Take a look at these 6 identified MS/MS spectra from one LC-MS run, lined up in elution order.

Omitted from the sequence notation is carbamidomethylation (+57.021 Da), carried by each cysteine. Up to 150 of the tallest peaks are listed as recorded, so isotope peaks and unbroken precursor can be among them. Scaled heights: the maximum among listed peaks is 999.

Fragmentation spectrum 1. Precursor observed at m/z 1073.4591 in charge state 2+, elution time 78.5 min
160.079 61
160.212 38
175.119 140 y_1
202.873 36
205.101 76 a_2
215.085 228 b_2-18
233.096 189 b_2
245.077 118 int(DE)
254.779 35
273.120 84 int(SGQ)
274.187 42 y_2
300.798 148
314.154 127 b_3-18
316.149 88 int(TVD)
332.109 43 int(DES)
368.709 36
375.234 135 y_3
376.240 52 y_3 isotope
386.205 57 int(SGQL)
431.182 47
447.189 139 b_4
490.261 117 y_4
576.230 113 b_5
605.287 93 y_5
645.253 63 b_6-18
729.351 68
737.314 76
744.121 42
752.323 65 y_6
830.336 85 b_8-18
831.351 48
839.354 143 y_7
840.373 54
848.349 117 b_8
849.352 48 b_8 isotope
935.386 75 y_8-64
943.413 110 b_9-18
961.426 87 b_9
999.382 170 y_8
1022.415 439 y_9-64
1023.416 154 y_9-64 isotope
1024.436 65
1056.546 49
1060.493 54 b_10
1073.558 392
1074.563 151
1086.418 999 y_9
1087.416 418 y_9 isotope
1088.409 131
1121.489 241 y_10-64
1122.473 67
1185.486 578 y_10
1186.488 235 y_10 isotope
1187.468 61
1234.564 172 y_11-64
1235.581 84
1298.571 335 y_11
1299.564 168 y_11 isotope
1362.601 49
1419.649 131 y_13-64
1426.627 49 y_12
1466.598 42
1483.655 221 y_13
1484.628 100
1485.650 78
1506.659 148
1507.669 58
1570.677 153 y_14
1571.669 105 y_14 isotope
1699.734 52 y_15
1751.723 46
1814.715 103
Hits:
  MTVDESGQLVSCSM[+15.9949]DDTVR: near certain
Mods: oxidation on M14
Formula: C83H140N24O36S3
Organism: Rattus norvegicus
Neutral mass: 2144.904 Da
Residues whose order the peaks leave open: M1-T2, V3-D4

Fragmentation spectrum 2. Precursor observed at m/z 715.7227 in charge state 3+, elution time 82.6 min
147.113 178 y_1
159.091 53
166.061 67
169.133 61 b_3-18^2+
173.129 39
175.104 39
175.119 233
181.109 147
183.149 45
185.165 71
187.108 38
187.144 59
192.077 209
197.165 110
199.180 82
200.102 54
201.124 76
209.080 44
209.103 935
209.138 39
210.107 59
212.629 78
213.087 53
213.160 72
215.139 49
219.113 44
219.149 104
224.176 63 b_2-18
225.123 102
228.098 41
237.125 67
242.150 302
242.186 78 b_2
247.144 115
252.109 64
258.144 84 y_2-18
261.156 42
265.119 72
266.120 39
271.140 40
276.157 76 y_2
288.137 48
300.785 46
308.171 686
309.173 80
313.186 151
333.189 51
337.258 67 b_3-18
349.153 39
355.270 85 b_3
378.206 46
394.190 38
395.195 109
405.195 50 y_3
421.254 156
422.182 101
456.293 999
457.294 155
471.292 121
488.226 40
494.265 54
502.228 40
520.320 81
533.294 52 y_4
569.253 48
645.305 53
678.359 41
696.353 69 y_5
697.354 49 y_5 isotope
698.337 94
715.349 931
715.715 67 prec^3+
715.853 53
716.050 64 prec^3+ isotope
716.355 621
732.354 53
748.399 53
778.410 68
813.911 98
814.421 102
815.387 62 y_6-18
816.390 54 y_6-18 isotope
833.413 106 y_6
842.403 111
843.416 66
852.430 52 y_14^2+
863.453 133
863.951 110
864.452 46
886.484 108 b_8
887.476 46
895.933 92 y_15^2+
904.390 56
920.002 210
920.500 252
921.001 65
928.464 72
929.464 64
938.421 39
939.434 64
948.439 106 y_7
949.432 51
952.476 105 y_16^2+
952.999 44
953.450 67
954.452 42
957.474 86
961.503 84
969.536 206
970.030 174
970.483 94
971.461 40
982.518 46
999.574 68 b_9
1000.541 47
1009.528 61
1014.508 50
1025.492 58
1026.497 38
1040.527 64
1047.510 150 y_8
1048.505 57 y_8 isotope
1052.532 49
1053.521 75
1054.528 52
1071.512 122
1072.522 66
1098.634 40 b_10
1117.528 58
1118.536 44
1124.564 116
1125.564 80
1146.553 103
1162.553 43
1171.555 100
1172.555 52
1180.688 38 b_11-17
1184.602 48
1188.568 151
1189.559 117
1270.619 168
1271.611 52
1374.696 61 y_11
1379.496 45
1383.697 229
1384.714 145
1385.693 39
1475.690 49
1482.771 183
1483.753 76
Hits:
  KLISVETDIVVDHYKEEK: near certain
Mods: none
Formula: C96H157N23O32
Organism: Rattus norvegicus
Neutral mass: 2144.146 Da
Residues whose order the peaks leave open: K1-L2, V5-T7

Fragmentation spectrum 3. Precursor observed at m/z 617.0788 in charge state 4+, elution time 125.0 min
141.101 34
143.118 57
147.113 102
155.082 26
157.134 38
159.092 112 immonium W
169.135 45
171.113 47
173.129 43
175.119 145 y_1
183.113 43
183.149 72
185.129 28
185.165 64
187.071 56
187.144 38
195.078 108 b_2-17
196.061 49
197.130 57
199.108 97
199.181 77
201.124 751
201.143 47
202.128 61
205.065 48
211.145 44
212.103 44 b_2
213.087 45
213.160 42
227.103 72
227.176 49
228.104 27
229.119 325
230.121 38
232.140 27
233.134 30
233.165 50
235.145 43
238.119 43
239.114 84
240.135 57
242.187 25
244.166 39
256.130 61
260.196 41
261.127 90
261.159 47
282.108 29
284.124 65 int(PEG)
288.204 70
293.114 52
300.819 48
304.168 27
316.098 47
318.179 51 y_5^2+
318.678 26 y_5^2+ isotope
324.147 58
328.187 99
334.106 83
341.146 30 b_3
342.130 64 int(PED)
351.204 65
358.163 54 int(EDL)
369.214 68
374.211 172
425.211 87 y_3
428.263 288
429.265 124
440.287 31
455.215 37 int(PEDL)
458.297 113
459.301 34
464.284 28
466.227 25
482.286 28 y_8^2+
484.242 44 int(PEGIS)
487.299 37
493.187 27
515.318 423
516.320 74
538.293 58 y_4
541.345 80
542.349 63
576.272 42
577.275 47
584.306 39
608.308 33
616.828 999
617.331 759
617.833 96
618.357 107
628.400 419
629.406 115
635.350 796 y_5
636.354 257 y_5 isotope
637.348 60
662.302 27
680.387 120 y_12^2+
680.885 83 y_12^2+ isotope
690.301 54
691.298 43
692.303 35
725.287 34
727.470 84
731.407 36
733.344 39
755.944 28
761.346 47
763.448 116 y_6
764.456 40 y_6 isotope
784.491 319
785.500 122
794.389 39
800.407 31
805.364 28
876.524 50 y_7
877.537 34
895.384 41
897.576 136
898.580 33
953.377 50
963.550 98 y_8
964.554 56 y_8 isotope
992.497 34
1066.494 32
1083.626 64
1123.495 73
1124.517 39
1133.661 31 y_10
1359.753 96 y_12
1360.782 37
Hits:
  NPEDLIWHTPEGISIKPLYSR: near certain
Mods: none
Formula: C113H173N29O33
Organism: Rattus norvegicus
Neutral mass: 2464.286 Da
Residues whose order the peaks leave open: N1-P2, D4-T9, P10-E11, G12-I13, Y19-S20

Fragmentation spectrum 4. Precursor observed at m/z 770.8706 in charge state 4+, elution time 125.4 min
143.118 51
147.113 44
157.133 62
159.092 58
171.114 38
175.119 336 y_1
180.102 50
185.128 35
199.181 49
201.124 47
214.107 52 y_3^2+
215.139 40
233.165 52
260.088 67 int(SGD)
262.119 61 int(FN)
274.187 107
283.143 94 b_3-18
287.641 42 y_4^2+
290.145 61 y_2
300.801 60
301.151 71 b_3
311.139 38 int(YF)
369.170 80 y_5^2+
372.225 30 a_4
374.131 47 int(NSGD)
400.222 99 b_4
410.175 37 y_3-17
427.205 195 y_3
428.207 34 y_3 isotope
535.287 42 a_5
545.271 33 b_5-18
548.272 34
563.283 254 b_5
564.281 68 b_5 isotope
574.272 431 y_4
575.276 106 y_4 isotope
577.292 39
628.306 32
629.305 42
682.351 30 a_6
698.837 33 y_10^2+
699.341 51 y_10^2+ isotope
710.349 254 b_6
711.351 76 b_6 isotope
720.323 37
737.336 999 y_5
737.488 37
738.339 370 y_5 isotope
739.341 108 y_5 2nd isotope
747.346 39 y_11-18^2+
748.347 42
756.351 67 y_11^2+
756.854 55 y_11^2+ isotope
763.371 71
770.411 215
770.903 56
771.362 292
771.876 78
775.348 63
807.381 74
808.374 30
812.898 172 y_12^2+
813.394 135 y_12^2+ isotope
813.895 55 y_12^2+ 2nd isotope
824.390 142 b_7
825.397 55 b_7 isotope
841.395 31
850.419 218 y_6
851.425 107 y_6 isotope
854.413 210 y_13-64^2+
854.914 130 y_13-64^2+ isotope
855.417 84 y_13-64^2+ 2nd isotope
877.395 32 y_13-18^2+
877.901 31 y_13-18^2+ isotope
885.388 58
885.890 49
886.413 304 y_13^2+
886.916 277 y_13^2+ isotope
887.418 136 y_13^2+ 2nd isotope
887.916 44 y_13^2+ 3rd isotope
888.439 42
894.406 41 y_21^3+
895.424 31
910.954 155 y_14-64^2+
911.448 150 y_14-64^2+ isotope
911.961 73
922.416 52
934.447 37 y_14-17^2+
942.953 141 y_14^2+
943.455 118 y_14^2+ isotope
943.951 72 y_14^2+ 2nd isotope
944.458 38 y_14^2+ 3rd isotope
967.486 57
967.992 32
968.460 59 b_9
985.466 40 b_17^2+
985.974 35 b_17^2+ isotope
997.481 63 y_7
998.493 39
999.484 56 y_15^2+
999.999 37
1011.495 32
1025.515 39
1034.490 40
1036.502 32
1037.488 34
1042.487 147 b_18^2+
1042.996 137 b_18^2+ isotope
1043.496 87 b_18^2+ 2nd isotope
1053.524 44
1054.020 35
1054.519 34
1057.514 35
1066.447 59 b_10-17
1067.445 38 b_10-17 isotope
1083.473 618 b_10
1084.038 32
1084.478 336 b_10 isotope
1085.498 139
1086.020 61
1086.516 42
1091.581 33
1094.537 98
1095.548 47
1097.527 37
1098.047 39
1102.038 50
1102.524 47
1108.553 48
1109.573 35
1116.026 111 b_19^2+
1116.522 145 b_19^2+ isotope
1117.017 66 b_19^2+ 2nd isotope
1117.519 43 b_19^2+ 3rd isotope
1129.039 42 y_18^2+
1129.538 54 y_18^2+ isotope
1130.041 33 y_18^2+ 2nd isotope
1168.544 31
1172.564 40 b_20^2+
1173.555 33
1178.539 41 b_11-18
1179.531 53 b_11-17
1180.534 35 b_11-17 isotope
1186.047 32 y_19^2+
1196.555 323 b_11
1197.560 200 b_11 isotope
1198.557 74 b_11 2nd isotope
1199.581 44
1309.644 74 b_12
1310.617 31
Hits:
  KGDVYFNSGDLLM[+15.9949]IDRENFIYFHDR: near certain
Mods: oxidation on M13
Formula: C139H202N36O42S
Neutral mass: 3079.453 Da
Residues whose order the peaks leave open: K1-D3, S8-G9, R16-E17

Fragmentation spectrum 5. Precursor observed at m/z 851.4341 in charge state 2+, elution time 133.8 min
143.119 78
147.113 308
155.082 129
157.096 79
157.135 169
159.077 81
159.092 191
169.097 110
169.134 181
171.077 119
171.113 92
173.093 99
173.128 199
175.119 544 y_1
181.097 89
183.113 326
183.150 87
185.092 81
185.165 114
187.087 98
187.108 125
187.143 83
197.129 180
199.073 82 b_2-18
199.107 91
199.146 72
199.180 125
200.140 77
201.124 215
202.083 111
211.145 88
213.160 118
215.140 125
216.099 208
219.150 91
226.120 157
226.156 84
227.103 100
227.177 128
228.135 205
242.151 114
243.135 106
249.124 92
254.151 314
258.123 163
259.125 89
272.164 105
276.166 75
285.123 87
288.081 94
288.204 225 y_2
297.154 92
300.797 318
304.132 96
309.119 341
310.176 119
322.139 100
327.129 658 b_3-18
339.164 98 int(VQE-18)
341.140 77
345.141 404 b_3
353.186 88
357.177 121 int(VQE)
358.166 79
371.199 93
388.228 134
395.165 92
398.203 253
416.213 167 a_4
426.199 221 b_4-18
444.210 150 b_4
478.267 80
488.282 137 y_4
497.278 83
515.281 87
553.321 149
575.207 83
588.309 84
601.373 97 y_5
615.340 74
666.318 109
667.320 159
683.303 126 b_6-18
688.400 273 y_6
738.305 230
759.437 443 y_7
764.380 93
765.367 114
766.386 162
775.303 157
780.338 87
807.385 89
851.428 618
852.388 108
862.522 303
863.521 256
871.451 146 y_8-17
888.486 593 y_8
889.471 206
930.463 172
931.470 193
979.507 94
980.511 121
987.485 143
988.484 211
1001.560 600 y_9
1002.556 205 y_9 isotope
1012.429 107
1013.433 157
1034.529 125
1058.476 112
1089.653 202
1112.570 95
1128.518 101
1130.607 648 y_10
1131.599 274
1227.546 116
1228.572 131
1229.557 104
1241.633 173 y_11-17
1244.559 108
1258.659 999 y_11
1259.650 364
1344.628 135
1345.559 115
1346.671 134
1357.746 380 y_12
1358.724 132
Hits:
  ESQVQELEASLAELR: near certain
Mods: none
Formula: C71H120N20O28
Organism: Rattus norvegicus
Neutral mass: 1700.854 Da
Residues whose order the peaks leave open: E1-Q3, A12-E13

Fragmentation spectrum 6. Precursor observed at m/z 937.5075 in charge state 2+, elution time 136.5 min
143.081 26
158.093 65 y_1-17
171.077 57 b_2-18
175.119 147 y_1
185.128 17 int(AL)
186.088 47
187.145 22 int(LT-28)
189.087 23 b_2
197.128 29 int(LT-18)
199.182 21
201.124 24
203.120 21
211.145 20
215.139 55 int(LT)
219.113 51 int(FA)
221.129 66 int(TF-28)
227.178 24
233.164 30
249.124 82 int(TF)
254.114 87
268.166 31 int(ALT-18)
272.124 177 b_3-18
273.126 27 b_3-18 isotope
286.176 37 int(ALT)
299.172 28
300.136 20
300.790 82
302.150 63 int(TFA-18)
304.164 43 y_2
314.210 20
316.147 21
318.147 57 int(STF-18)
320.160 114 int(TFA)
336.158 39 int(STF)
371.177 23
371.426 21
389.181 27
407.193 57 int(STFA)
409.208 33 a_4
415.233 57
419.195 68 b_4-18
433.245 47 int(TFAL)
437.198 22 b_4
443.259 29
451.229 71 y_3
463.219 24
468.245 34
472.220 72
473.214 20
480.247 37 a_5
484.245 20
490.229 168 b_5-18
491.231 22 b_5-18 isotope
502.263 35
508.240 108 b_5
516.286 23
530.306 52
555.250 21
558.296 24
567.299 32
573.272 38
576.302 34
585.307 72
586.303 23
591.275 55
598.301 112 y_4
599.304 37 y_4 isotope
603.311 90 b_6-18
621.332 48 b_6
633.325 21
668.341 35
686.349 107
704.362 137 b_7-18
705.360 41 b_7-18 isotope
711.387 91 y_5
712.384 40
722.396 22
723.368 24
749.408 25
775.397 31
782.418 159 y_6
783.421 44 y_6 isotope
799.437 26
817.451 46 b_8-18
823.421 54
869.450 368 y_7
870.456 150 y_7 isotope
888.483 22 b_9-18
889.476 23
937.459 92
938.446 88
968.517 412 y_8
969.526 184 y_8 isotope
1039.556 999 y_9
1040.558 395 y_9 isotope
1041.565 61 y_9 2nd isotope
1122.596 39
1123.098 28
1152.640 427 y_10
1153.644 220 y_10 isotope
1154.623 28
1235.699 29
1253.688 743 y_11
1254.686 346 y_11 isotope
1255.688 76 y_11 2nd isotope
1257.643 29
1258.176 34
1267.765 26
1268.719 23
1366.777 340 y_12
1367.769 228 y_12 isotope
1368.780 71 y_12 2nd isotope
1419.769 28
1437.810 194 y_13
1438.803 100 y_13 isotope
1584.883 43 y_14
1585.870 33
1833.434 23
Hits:
  TSTFALTIAVSALFFER: near certain
Mods: none
Formula: C88H136N20O25
Neutral mass: 1873.000 Da
Residues whose order the peaks leave open: T1-S2

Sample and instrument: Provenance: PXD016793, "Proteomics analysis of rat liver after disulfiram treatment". Organism of origin: Rattus norvegicus. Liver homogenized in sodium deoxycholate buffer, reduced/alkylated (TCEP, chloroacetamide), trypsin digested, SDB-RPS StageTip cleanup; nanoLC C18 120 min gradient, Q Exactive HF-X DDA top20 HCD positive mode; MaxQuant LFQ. Experimental condition: strain: Sprague-Dawley; material: liver; treatment: disulfiram; dose: 100 mg/kg body weight; medium: standard diet; time: 12 weeks. The protease used was trypsin. Ions fragmented via HCD.